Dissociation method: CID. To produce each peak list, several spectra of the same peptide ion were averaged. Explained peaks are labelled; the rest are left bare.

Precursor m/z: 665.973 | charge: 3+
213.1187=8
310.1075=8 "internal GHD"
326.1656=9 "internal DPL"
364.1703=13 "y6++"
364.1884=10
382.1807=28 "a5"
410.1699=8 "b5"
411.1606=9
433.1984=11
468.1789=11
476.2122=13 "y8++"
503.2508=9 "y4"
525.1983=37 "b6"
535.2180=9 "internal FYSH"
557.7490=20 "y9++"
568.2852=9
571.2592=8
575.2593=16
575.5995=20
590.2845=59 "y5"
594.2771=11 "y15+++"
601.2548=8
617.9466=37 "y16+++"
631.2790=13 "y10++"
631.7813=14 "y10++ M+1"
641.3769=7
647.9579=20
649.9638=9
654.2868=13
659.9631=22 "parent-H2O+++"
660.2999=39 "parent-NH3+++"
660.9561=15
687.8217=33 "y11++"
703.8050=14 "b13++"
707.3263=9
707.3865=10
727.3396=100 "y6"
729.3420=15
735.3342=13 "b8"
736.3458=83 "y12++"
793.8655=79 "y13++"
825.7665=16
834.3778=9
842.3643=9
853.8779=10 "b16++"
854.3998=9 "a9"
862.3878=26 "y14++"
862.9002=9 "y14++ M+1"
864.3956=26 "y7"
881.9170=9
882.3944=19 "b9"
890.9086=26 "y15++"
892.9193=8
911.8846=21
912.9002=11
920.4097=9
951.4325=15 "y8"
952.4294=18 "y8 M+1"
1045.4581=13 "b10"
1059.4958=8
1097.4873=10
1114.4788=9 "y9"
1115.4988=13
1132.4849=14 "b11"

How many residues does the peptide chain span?
Length: 18 residues.

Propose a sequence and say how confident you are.
GSAGHDPLFYSHHSNVDR 99%